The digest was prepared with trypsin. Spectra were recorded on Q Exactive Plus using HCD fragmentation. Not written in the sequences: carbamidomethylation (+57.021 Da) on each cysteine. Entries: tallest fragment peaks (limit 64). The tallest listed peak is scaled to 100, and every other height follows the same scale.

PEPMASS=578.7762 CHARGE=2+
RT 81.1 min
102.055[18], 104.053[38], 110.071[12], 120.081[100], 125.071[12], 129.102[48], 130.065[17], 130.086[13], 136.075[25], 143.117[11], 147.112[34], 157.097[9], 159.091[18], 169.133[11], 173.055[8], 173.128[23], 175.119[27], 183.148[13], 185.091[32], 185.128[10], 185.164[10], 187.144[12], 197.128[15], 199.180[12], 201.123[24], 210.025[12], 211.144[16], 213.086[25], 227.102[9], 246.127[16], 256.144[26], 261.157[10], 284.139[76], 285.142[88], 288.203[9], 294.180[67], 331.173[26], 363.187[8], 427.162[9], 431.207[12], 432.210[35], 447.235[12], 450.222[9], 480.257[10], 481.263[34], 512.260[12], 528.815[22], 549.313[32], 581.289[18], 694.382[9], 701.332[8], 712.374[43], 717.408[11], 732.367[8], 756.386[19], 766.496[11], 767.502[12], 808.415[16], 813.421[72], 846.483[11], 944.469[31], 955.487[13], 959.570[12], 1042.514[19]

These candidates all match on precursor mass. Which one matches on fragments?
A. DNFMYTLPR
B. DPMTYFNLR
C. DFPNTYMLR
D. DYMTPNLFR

Final answer: B, DPMTYFNLR. Tally of matched b and y ions: 1 for A, 7 for B, 2 for C and 2 for D.

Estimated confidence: 99%
Ion assignments: 104.053 is imm M, 120.081 is imm F, 136.075 is imm Y, 175.119 is y1, 185.091 is a2, 213.086 is b2, 288.203 is y2, 427.162 is b4-H2O, 512.260 is y8-H2O^2, 549.313 is y4, 712.374 is y5, 813.421 is y6, 944.469 is y7